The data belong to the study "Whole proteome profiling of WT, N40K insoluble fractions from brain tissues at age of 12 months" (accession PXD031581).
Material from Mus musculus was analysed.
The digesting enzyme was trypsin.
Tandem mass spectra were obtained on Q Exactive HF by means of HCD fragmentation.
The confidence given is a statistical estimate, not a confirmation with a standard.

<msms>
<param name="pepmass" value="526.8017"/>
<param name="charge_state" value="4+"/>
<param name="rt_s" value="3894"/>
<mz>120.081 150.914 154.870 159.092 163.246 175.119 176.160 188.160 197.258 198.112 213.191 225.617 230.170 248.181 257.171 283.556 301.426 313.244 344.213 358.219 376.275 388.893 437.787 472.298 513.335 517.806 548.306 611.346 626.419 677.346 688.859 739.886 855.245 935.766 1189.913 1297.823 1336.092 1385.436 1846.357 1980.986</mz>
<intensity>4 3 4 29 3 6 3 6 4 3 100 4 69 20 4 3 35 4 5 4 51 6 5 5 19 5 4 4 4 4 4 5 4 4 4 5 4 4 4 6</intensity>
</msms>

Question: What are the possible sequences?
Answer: [TMT6plex]-NFGEK[TMT6plex]WEEIHK[TMT6plex], probability 0.99

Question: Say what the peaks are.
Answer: 376.275 y1 | 513.335 y2 | 257.171 y2++ | 626.419 y3 | 344.213 b1 | 548.306 b3 | 677.346 b4 | 517.806 b5++ | 739.886 b8++ | 120.081 immonium F | 159.092 immonium W | 230.170 tag ion

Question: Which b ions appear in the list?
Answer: b1, b3, b4, b5 and b8.

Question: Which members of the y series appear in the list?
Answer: y1, y2 and y3.

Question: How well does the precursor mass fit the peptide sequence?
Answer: Against the calculated m/z of 526.8003, the error is +2.6 ppm.

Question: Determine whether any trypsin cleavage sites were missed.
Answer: 1; cleavage was missed after K5.